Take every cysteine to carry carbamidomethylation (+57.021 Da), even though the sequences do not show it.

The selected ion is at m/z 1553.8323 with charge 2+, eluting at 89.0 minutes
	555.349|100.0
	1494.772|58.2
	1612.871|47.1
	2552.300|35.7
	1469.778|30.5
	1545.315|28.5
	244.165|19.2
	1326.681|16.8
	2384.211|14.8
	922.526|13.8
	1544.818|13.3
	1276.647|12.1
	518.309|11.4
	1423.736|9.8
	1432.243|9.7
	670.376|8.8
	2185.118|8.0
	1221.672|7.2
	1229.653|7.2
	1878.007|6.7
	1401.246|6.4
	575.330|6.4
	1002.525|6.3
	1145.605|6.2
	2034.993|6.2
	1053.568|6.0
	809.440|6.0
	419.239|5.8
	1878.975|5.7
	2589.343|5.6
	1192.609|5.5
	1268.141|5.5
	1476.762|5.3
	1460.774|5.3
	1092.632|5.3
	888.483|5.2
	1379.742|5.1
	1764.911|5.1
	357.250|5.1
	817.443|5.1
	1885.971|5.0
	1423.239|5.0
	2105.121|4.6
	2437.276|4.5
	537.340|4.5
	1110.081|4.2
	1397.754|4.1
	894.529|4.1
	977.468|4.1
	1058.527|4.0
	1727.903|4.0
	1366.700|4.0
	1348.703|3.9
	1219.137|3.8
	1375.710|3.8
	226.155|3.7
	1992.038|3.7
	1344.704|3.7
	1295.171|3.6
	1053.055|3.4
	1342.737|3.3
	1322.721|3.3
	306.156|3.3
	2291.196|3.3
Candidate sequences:
1) APHLVGPHLGLETGN[Deamidated]GGGVINLNAFDPTLPK | firm
Molecular formula: C140H220N38O42
Error: +8.1 ppm
Bonds covered: 22 of 30
Order not shown by the fragments: A1-P2, P7-H8, G10-L11, G16-V19, P27-T28, P30-K31
Identified fragments:
y2-H2O: 226.155
y2: 244.165
b3: 306.156
y3: 357.250
b4: 419.239
b5: 518.309
y5-H2O: 537.340
y5: 555.349
b6: 575.330
y6: 670.376
b8: 809.440
y7: 817.443
y8: 888.483
a9: 894.529
b9: 922.526
y9: 1002.525
b22 2+: 1053.055
b11: 1092.632
b23 2+: 1110.081
b24 2+: 1145.605
b25 2+: 1219.137
b12: 1221.672
y11: 1229.653
b26-NH3 2+: 1268.141
b26 2+: 1276.647
y26 2+: 1295.171
b13: 1322.721
y12: 1342.737
y27 2+: 1344.704
b28-H2O 2+: 1366.700
b28 2+: 1375.710
b14: 1379.742
y28 2+: 1401.246
b29-H2O 2+: 1423.239
b29-NH3 2+: 1423.736
b29 2+: 1432.243
y29-H2O 2+: 1460.774
y29 2+: 1469.778
b15-H2O: 1476.762
b15: 1494.772
parent-H2O 2+: 1544.818
parent-NH3 2+: 1545.315
y16: 1612.871
y17: 1727.903
b19: 1764.911
y19: 1885.971
b21: 1992.038
b22: 2105.121
y22: 2185.118
b25: 2437.276
b26: 2552.300
y26: 2589.343

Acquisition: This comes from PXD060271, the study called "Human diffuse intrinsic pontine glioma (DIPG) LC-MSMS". The material is from Homo sapiens. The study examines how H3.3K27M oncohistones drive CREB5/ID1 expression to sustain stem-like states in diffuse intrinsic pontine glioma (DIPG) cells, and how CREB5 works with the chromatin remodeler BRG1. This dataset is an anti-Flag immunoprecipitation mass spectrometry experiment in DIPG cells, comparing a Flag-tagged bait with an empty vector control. Sample details: material: cells; extract: anti-Flag immunoprecipitation. Proteins were digested with trypsin. The measurements used Q Exactive HF as the mass spectrometer and HCD for fragmentation.